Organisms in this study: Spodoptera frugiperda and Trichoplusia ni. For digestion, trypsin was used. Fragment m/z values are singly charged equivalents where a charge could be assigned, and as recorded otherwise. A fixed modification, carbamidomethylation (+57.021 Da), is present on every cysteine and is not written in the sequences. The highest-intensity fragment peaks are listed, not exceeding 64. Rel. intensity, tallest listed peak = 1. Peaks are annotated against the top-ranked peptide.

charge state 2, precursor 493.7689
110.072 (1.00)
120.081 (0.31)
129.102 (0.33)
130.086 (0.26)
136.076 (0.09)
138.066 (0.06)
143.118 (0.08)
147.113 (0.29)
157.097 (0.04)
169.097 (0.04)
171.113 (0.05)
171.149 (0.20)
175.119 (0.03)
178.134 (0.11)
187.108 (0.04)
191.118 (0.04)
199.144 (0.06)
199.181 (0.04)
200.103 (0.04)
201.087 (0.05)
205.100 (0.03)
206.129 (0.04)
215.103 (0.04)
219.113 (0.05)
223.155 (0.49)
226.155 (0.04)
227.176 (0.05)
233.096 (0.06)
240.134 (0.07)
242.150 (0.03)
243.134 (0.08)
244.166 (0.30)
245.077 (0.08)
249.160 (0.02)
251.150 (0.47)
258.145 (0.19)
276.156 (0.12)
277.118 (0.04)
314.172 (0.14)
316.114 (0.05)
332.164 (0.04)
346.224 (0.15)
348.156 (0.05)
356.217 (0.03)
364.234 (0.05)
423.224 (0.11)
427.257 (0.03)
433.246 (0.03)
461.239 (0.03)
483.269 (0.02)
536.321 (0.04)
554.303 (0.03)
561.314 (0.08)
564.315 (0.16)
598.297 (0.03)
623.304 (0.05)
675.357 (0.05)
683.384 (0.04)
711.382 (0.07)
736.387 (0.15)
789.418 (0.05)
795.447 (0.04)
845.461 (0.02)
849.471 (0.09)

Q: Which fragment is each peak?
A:
110.072: imm. H
223.155: a2
251.150: b2
129.102: y1-H2O
120.081: imm. F
147.113: y1
130.086: y1-NH3
258.145: y2-H2O
564.315: b5
736.387: y6
346.224: b3-H2O
314.172: int LEA
276.156: y2
423.224: y3
849.471: y7
243.134: int LE
711.382: b6
219.113: int AF
227.176: int LL
201.087: int EA
623.304: y5
348.156: int EAF
364.234: b3
199.181: int LL-CO
277.118: int FE
536.321: a5
683.384: a6
191.118: int AF-CO
427.257: int LLEA
356.217: int LLE
461.239: int LEAF

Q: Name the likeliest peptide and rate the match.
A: HLLEAFEK
Probability: 0.99

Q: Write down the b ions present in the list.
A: b2, b3, b5 and b6.

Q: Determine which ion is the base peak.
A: The ion imm. H accounts for m/z 110.072: the immonium ion of histidine.

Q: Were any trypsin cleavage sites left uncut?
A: No.

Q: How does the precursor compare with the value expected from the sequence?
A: Calculated m/z: 493.7689; error: 0.0 ppm.